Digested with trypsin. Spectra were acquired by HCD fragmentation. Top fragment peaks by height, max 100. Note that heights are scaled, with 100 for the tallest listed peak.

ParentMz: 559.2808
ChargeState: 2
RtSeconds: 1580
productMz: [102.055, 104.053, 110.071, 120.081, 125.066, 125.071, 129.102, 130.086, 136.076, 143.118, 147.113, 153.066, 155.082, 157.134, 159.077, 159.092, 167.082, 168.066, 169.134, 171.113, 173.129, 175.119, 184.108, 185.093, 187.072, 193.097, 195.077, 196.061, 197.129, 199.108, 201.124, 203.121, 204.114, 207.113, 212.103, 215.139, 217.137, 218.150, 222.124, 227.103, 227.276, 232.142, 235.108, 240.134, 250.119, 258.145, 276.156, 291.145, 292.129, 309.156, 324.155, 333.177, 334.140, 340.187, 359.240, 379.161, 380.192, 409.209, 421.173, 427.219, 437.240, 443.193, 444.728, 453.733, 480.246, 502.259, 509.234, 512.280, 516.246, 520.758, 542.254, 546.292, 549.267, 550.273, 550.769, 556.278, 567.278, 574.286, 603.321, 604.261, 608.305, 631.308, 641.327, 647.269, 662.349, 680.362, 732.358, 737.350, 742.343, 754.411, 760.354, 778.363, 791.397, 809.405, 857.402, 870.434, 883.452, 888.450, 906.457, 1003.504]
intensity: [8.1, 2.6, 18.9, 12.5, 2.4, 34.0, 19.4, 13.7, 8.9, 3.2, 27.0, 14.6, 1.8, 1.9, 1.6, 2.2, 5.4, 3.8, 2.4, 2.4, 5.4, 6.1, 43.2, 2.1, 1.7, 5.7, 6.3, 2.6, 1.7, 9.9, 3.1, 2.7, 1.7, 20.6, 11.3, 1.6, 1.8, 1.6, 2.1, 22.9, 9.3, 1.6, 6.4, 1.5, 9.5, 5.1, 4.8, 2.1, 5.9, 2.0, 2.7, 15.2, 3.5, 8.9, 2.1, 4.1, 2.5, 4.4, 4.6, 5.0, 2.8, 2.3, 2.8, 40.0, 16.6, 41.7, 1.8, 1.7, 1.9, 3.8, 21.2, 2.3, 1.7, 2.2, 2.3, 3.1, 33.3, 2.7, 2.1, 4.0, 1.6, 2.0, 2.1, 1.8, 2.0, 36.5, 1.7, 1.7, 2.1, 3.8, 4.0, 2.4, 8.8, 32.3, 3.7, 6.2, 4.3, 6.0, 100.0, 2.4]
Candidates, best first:
* NPPEISFGEK	0.99
PTMs: none
Molecular formula: C50H76N12O17
Calculated mass: 1116.5451 Da
Precursor mass error: +1.7 ppm
Explained intensity: 71%
Backbone bonds with an ion: 9 of 9
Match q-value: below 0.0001
Precursor neutral mass: 1116.547 Da
Assignments: 102.055 imm E | 120.081 imm F | 129.102 y1-H2O | 130.086 y1-NH3 | 147.113 y1 | 159.077 internal GE-CO | 173.129 internal IS-CO | 184.108 a2 | 187.072 internal GE | 195.077 b2-NH3 | 199.108 internal PE-CO | 201.124 internal IS | 207.113 internal SF-CO | 212.103 b2 | 227.103 internal PE | 235.108 internal SF | 258.145 y2-H2O | 276.156 y2 | 291.145 b3-H2O | 292.129 b3-NH3 | 309.156 b3 | 324.155 internal PPE | 333.177 y3 | 334.140 internal FGE | 340.187 internal PEI | 421.173 b4-NH3 | 427.219 internal PEIS | 437.240 internal PPEI | 444.728 y8-H2O++ | 453.733 y8++ | 480.246 y4 | 502.259 y9++ | 549.267 y5-H2O | 550.273 parent-H2O++ | 550.769 parent-NH3++ | 567.278 y5 | 574.286 internal PEISF | 631.308 internal PEISFG | 662.349 y6-H2O | 680.362 y6 | 791.397 y7-H2O | 809.405 y7 | 888.450 y8-H2O | 906.457 y8 | 1003.504 y9